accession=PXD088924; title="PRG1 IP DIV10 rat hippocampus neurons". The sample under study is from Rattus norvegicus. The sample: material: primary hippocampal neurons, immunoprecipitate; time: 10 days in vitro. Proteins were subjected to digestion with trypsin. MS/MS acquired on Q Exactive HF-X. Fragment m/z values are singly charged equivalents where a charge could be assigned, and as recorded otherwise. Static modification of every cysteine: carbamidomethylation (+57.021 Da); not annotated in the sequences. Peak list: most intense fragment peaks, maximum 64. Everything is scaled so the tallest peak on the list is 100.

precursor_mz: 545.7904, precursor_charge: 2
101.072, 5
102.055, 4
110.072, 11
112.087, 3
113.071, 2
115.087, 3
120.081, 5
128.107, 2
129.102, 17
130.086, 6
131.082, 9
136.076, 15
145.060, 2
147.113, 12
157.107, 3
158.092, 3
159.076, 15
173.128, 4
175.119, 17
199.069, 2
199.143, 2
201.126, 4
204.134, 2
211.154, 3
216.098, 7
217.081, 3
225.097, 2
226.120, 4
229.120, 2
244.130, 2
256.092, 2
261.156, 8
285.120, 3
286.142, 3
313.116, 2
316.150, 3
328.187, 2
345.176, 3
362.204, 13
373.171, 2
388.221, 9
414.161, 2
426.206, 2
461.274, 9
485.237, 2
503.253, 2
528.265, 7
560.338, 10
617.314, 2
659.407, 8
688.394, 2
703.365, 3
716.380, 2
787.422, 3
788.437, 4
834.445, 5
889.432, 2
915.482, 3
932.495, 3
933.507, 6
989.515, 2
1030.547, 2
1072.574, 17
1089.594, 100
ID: TGGSEVVVTNK (secure, 99%)
Modified residues: none; Formula: C45H79N13O18; Calculated monoisotopic mass: 1089.5666 Da; Mass error: -0.3 ppm; Intensity explained: 34%; Backbone bonds with an ion: 10 of 10; Order not shown by the fragments: none
Assignments:
101.072, 5 [n/a]
102.055, 4 [imm E]
110.072, 11 [n/a]
112.087, 3 [n/a]
113.071, 2 [n/a]
115.087, 3 [n/a]
120.081, 5 [n/a]
128.107, 2 [n/a]
129.102, 17 [y1-H2O]
130.086, 6 [y1-NH3]
131.082, 9 [a2]
136.076, 15 [n/a]
145.060, 2 [n/a]
147.113, 12 [y1]
157.107, 3 [n/a]
158.092, 3 [n/a]
159.076, 15 [b2]
173.128, 4 [n/a]
175.119, 17 [n/a]
199.069, 2 [n/a]
199.143, 2 [n/a]
201.126, 4 [n/a]
204.134, 2 [n/a]
211.154, 3 [n/a]
216.098, 7 [b3]
217.081, 3 [n/a]
225.097, 2 [n/a]
226.120, 4 [n/a]
229.120, 2 [n/a]
244.130, 2 [y2-NH3]
256.092, 2 [n/a]
261.156, 8 [y2]
285.120, 3 [b4-H2O]
286.142, 3 [n/a]
313.116, 2 [n/a]
316.150, 3 [internal-SEV]
328.187, 2 [internal-EVV]
345.176, 3 [y3-NH3]
362.204, 13 [y3]
373.171, 2 [internal-GSEV]
388.221, 9 [n/a]
414.161, 2 [b5-H2O]
426.206, 2 [n/a]
461.274, 9 [y4]
485.237, 2 [n/a]
503.253, 2 [n/a]
528.265, 7 [n/a]
560.338, 10 [y5]
617.314, 2 [n/a]
659.407, 8 [y6]
688.394, 2 [n/a]
703.365, 3 [n/a]
716.380, 2 [n/a]
787.422, 3 [n/a]
788.437, 4 [y7]
834.445, 5 [n/a]
889.432, 2 [n/a]
915.482, 3 [y9-NH3]
932.495, 3 [y9]
933.507, 6 [n/a]
989.515, 2 [y10]
1030.547, 2 [n/a]
1072.574, 17 [n/a]
1089.594, 100 [n/a]